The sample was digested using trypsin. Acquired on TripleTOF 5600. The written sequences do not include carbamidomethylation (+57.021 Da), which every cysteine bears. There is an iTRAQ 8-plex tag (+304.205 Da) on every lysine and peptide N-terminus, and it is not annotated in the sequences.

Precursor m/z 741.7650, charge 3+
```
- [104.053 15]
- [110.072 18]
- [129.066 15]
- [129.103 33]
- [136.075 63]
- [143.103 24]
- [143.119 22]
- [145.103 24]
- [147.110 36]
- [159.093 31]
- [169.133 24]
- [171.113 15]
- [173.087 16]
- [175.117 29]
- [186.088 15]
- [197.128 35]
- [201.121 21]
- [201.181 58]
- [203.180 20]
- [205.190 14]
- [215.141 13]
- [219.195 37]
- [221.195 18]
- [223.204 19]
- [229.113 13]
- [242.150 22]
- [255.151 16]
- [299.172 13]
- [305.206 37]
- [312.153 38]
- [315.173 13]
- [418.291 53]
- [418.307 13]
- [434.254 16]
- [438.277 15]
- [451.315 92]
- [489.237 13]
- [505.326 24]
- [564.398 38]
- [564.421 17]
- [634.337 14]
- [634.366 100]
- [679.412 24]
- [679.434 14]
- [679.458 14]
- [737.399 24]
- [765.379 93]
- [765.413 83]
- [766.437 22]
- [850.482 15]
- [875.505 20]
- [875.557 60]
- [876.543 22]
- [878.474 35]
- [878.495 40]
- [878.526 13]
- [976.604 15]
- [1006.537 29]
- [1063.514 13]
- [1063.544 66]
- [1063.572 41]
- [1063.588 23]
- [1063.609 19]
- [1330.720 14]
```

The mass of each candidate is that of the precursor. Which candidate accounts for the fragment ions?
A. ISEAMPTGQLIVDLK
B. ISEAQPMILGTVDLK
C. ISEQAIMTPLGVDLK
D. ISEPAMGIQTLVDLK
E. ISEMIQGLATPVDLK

The answer is ISEMIQGLATPVDLK, option E. Tally of matched b and y ions: 6 for A, 6 for B, 6 for C, 6 for D and 13 for E.

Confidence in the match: 99%
Assignments: 451.32 -> y1 | 564.40 -> y2 | 679.43 -> y3 | 875.56 -> y5 | 438.28 -> y5++ | 976.60 -> y6 | 418.29 -> b1 | 505.33 -> b2 | 634.37 -> b3 | 765.41 -> b4 | 878.50 -> b5 | 1006.54 -> b6 | 1063.57 -> b7 | 1330.72 -> b10-H2O | 242.15 -> internal GLA | 299.17 -> internal IQG | 312.15 -> internal PVD | 104.05 -> immonium M